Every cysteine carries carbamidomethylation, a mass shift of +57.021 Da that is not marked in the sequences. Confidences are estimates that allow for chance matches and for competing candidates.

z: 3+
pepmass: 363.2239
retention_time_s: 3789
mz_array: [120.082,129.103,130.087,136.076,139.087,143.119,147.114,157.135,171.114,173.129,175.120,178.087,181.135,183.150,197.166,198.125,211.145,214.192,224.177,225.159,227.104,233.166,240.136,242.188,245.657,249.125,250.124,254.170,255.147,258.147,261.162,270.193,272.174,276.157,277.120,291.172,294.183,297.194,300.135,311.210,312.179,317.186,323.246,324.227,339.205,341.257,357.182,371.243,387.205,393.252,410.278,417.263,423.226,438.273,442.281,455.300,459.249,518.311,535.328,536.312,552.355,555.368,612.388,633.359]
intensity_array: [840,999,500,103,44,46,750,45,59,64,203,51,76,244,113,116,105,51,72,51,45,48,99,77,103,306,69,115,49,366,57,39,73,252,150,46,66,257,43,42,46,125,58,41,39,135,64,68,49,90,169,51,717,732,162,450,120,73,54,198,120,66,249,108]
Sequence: KIVNPLFEK, 0.99
PTMs: none
Calculated monoisotopic mass: 1086.6437 Da
Precursor error: +5.6 ppm
Share of listed intensity explained: 70%
Backbone bonds with an ion: 7 of 8
Observed mass: 1086.650 Da
Residues whose order the peaks leave open: K1-I2
Labelled peaks: {"129.103": "y(1)-H2O+", "120.082": "F immonium", "147.114": "y(1)+", "438.273": "b(4)-NH3+", "423.226": "y(3)+", "130.087": "y(1)-NH3+", "455.300": "b(4)+", "258.147": "y(2)-H2O+", "249.125": "internal-FE-CO", "276.157": "y(2)+", "183.150": "internal-PL-CO", "536.312": "y(4)+", "277.120": "internal-FE", "341.257": "b(3)+", "317.186": "y(5)++", "552.355": "b(5)+", "633.359": "y(5)+", "211.145": "internal-PL", "242.188": "b(2)+", "224.177": "b(2)-H2O+", "323.246": "b(3)-H2O+", "261.162": "internal-LF", "535.328": "b(5)-NH3+", "225.159": "b(2)-NH3+", "214.192": "a(2)+", "233.166": "internal-LF-CO", "324.227": "b(3)-NH3+"}

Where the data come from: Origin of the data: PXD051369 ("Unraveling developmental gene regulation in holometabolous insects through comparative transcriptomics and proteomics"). Species sampled: Bombyx mori. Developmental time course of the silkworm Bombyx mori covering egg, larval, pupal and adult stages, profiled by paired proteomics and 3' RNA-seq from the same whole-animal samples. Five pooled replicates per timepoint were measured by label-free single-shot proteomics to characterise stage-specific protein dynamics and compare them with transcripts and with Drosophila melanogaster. Conditions of this sample: material: whole animal; time: egg, freshly laid (white); stage: egg. Digestion of the proteins employed trypsin. Precursors were fragmented using HCD; instrument: Orbitrap Exploris 480.